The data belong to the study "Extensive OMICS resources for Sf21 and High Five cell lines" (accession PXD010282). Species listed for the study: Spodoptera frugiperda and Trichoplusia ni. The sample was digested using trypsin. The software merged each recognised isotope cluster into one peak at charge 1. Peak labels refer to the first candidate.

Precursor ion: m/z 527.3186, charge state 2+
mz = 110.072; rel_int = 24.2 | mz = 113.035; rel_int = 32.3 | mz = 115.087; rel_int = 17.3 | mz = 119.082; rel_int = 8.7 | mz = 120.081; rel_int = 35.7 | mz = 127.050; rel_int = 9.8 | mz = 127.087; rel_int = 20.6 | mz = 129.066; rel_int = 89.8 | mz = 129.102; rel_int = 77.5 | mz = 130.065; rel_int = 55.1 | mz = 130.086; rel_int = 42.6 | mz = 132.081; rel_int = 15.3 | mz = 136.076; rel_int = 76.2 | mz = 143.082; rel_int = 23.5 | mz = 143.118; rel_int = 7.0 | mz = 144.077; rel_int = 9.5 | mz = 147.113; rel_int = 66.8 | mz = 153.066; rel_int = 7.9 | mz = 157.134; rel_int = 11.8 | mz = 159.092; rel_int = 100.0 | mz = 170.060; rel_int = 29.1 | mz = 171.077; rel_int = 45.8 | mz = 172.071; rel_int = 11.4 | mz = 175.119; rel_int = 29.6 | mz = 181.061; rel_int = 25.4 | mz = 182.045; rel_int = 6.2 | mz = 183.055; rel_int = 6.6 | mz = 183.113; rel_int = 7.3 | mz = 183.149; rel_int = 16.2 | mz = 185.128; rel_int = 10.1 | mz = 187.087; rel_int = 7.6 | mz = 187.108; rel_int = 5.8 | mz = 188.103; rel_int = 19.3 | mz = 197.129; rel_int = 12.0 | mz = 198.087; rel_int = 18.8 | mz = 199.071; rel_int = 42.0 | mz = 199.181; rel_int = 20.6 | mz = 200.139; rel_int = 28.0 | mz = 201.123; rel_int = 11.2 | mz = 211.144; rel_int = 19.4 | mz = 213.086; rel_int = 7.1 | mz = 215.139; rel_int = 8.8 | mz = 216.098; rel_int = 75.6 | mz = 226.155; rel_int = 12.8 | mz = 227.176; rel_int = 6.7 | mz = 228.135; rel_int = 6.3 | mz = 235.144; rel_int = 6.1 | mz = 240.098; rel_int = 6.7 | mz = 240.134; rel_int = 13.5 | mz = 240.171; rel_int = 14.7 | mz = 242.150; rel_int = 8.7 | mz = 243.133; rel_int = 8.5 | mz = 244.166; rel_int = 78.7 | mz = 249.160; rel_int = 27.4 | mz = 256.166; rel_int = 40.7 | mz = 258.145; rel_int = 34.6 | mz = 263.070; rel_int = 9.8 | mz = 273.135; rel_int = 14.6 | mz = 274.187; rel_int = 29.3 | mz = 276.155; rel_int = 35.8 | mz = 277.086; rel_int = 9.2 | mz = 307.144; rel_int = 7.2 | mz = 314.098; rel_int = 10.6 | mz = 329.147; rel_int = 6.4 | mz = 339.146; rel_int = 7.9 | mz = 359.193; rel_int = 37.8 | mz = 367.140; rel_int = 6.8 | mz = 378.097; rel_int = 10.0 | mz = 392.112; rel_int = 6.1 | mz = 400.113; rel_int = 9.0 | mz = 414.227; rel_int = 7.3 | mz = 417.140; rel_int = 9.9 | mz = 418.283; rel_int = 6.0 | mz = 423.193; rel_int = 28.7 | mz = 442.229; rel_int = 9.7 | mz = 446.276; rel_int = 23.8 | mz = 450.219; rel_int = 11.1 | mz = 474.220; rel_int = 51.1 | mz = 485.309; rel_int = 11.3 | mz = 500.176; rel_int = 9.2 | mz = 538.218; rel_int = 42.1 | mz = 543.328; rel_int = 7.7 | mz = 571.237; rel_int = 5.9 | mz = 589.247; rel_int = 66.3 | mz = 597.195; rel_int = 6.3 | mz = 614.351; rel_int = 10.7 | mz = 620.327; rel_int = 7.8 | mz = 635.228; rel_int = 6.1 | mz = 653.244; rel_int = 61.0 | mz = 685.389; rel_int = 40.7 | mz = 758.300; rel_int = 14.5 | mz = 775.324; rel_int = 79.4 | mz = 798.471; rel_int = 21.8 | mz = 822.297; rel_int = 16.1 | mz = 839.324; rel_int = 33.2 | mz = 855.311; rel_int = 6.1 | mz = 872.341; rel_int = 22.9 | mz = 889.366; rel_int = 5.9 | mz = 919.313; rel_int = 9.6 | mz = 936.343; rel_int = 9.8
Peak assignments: y1 +K 147.113; y2 +P 244.166; y5 +AGL 485.309; y6 +E 614.351; y7 +A 685.389; y8 +L 798.471; b2 +AA 143.082; b3 +L 256.166; y1-H2O 129.102; y1-NH3 130.086; y2-H2O 226.155; a2 115.087
Candidates, best first:
1. AALLAEAGLPK - confident, 99%
Molecular formula: C48H84N12O14
Monoisotopic mass: 1052.6230 Da
Error: -0.3 ppm
Backbone bonds with an ion: 7 of 10
Neutral mass: 1052.623 Da
Cleavage: one end was not made by the enzyme